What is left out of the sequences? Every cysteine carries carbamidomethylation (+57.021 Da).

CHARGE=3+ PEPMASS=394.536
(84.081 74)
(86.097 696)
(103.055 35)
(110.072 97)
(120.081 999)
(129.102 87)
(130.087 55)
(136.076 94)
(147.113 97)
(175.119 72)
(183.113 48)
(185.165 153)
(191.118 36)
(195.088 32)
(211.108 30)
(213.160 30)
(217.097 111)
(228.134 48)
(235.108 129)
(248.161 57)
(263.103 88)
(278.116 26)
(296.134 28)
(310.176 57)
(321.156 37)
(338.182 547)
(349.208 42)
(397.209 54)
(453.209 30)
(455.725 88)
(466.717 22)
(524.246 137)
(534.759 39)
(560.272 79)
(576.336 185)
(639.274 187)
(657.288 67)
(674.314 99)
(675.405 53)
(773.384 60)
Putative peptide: ITGHGGYFTTK
Probability: 0.99
Other possibilities: none in contention
Mods: none | Calculated monoisotopic mass: 1180.5877 Da | Explained intensity: 52% | Backbone bonds with an ion: 6 of 10 | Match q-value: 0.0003 | From protein: Xylulokinase (PBR_2548, D8DYQ3) | Species: Segatella baroniae | Order not shown by the fragments: T2-G3, G5-F8
Assigned peaks: 147.11 [y1] | 248.16 [y2] | 349.21 [y3] | 773.38 [y7] | 455.73 [y8(2+)] | 534.76 [y10(2+)] | 129.10 [y1-18] | 130.09 [y1-17] | 195.09 [GH internal] | 278.12 [GGY internal] | 296.13 [TGH internal] | 84.08 [immonium K-17] | 86.10 [immonium L/I] | 110.07 [immonium H] | 120.08 [immonium F] | 136.08 [immonium Y]

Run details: The sample was taken from Segatella baroniae B14. Sample conditions: strain: B14; material: cells; medium: M2-B. The peptides result from digestion with trypsin. The mass spectrometer used was Q Exactive HF, with HCD as the fragmentation method.